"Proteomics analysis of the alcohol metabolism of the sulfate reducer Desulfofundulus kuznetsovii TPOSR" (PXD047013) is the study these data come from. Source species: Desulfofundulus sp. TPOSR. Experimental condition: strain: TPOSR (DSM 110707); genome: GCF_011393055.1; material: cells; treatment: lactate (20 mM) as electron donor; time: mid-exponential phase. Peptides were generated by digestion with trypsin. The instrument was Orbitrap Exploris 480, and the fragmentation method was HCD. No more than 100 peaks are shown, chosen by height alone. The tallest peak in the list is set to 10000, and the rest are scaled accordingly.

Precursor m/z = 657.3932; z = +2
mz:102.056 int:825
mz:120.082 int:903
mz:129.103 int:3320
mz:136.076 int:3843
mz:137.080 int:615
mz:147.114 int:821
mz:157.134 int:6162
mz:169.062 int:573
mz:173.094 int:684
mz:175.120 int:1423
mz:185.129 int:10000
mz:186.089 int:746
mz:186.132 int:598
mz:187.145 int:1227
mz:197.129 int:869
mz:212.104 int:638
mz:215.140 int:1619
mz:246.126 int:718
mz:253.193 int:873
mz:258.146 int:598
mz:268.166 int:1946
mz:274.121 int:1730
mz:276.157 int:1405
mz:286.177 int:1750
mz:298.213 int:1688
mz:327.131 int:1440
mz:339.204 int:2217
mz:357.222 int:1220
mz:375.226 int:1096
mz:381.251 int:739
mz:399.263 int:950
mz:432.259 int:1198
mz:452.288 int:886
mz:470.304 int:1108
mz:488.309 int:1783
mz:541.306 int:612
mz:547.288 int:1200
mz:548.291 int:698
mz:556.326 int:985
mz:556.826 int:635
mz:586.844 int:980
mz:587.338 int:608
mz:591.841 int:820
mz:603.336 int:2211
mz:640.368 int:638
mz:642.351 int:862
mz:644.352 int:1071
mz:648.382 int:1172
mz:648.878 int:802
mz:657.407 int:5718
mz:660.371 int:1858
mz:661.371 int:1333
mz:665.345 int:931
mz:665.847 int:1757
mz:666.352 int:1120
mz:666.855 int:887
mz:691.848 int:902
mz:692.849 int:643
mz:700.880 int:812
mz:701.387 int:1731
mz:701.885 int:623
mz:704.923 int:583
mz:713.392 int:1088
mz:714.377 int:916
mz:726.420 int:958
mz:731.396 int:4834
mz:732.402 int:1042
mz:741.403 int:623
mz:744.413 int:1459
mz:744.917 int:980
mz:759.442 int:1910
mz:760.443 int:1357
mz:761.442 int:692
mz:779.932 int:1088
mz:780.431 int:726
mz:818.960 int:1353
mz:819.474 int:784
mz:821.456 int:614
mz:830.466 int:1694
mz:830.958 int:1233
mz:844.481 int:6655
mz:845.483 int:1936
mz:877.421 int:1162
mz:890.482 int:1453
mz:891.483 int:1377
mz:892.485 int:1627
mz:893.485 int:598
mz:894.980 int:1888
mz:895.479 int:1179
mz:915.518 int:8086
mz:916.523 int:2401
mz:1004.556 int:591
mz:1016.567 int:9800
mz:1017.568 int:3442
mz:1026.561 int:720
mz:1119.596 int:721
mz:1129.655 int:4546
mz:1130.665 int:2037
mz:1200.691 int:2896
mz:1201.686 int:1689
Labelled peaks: 147.114 (y1 +K), 276.157 (y2 +E), 375.226 (y3 +V), 488.309 (y4 +L), 603.336 (y5 +D), 731.396 (y6 +Q), 844.481 (y7 +I), 915.518 (y8 +A), 1016.567 (y9 +T), 1129.655 (y10 +L), 1200.691 (y11 +A), 185.129 (b2 +IA), 298.213 (b3 +L), 399.263 (b4 +T), 470.304 (b5 +A), 129.103 (y1-18), 258.146 (y2-18), 713.392 (y6-18), 714.377 (y6-17), 556.326 (y10-18^2+), 591.841 (y11-18^2+), 381.251 (b4-18), 452.288 (b5-18), 157.134 (a2), 648.382 (precursor-18^2+), 173.094 (int(TA)), 187.145 (int(LT-28)), 197.129 (int(LT-18)), 215.140 (int(LT)), 268.166 (int(ALT-18)), 286.177 (int(ALT)), 102.056 (immonium E), 186.132 (b2 isotope), 556.826 (y10-18^2+ isotope), 648.878 (precursor-18^2+ isotope), 732.402 (y6 isotope), 845.483 (y7 isotope), 916.523 (y8 isotope), 1017.568 (y9 isotope), 1130.665 (y10 isotope), 1201.686 (y11 isotope)
ID: IALTAIQDLVEK
How sure: 99%
Modified residues: none | Elemental formula: C59H104N14O19 | Calculated mass: 1312.7602 Da | Intensity explained: 58% | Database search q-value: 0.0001 | Measured neutral mass: 1312.772 Da | Order taken from the database: none